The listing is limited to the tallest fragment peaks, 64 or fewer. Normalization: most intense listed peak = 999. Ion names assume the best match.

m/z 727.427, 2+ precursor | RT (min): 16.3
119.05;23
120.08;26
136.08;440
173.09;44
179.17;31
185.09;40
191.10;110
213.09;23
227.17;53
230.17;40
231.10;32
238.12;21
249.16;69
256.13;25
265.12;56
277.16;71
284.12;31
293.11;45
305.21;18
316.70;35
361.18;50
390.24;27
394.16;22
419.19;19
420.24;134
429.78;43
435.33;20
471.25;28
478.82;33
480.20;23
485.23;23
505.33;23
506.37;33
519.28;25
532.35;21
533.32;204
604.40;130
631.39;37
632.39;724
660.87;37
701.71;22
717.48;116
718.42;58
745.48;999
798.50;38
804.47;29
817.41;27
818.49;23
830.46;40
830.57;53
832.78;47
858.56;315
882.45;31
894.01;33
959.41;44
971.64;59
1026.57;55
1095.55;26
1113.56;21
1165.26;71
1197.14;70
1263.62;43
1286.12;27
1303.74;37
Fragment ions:
191.10  y2+
420.24  b1+
533.32  b2+
632.39  b3+
745.48  b4+
858.56  b5+
971.64  b6+
173.09  y2-H2O+
505.33  a2+
604.40  a3+
717.48  a4+
830.57  a5+
718.42  precursor-H2O++
213.09  int. ET-H2O
227.17  int. IL
231.10  int. ET
249.16  int. LY-CO
265.12  int. YE-CO
277.16  int. LY
293.11  int. YE
390.24  int. LLY
394.16  int. YET
519.28  int. LLYE
136.08  Imm-Y
305.21  intact tag
First choice: [+304.2071]-DLVILLYETA
Reliability: almost certain, 99%
Modifications: a TMTpro tag on the N-terminus | Intensity explained: 74% | Backbone bonds with an ion: 7 of 9 | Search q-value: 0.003 | Neutral mass: 1452.839 Da | Termini: one end was not made by the enzyme | Order not fixed by the main ion series: Y7-E8, T9-A10

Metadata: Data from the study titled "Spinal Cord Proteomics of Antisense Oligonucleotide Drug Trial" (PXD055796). The specimen is from Homo sapiens. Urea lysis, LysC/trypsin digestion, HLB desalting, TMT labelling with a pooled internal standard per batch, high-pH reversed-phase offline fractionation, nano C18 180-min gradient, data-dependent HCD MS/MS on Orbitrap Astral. Recorded for this sample: run type: fraction series; material: spinal cord tissue; extract: high-pH reversed-phase peptide fraction; fraction: 87. Digestion was done with trypsin. Measured on Orbitrap Astral (HCD).